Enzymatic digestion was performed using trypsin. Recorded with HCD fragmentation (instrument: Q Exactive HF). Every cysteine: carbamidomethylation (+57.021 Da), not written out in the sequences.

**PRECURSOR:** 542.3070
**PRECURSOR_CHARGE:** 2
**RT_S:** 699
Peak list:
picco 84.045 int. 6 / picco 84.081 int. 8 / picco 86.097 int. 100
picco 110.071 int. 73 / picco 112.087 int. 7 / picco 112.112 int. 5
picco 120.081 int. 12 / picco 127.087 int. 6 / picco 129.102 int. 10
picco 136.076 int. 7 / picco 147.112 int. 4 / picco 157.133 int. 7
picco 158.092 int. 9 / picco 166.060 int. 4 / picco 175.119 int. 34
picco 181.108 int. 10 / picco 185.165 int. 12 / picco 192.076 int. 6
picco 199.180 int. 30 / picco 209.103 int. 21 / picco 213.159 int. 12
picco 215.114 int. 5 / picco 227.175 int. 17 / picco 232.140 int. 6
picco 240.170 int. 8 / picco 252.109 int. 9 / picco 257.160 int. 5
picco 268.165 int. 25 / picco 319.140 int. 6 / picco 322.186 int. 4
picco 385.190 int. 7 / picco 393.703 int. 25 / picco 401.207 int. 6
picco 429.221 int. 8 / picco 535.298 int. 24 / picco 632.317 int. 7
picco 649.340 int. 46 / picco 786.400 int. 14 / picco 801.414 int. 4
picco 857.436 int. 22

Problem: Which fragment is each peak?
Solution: 86.097 Imm-L/I, 110.071 Imm-H, 112.087 Imm-R-NH3, 120.081 Imm-F, 158.092 y1-NH3, 175.119 y1, 181.108 int(AH-CO), 199.180 a2, 209.103 int(AH), 215.114 y2-NH3, 227.175 b2, 232.140 y2, 252.109 int(HN), 319.140 int(NGF), 322.186 int(LAH), 385.190 y7-NH3^2, 393.703 y7^2, 429.221 y8^2, 535.298 y5, 632.317 y6-NH3, 649.340 y6, 786.400 y7, 857.436 y8

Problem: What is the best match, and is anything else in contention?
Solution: ILAHNGFVGR - 0.99

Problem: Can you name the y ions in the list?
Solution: y1, y2, y5, y6, y7 and y8.

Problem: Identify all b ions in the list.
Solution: b2.

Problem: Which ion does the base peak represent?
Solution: For m/z 86.097, the assignment is Imm-L/I: the immonium ion of leucine or isoleucine.

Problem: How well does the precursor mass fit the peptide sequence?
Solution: Error in ppm: +0.9 (calculated m/z 542.3065).